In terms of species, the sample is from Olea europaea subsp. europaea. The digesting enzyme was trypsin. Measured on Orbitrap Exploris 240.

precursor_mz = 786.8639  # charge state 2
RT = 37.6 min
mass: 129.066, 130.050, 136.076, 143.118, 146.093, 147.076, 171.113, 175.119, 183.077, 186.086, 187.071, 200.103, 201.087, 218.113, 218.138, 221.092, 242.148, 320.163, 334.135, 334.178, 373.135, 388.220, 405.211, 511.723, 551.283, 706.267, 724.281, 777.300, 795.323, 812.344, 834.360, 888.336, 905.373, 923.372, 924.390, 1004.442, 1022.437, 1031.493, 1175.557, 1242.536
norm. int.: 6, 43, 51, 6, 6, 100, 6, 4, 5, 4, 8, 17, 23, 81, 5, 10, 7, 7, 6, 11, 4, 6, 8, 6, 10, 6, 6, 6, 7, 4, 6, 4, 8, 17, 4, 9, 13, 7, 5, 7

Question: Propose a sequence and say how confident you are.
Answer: TSYGEGEAQVYGLAQ (confident, 99%)

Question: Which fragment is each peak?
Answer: 129.066 = y1-18, 130.050 = y1-17, 136.076 = Imm-Y, 143.118 = GL-28 internal, 147.076 = y1, 171.113 = GL internal, 187.071 = GE internal, 200.103 = y2-18, 201.087 = y2-17, 218.113 = y2, 221.092 = YG internal, 242.148 = GLA internal, 320.163 = VYG internal, 334.135 = b3-18, 334.178 = YGL internal, 373.135 = GEGE internal, 388.220 = y4, 405.211 = YGLA internal, 551.283 = y5, 706.267 = b7-18, 724.281 = b7, 777.300 = b8-18, 795.323 = b8, 905.373 = b9-18, 923.372 = b9, 1004.442 = b10-18, 1022.437 = b10, 1242.536 = b12

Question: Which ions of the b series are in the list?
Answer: b7, b8, b9, b10 and b12.

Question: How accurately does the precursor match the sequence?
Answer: m/z calculated: 786.8625. Resulting error: +1.8 ppm.